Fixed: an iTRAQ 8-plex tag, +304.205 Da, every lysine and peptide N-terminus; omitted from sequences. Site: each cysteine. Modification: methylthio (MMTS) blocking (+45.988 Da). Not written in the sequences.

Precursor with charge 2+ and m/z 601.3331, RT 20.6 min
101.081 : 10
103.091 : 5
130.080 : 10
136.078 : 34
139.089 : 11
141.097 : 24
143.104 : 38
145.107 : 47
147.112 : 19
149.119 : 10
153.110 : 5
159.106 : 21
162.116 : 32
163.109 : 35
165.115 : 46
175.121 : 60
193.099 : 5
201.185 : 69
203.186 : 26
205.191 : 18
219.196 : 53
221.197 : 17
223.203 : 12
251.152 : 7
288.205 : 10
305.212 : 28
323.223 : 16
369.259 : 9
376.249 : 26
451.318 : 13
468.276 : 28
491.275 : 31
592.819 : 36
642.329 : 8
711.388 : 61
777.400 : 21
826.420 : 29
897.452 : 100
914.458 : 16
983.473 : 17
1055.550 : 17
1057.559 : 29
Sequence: ADASQHLR (0.95)
Modifications: only the fixed ones
Molecular formula: C43[13C]7H84N17[15N]O16
Monoisotopic mass: 1200.6518 Da
Backbone bonds with an ion: 5 of 7
Residues the ladder does not order: A3-Q5
Matched peaks:
175.121 y1
288.205 y2
305.212 intact tag
376.249 b1
491.275 b2
592.819 precursor-NH3(2+)
711.388 y6
777.400 b5
826.420 y7
897.452 b6-NH3
914.458 b6

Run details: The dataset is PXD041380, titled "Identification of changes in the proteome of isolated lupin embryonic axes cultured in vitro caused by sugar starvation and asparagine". Organisms in this study: Lupinus albus and Lupinus mutabilis. Sample details: material: embryonic axes; time: 96 h in vitro culture; medium: Heller medium. Protease: trypsin. The data come from Q Exactive.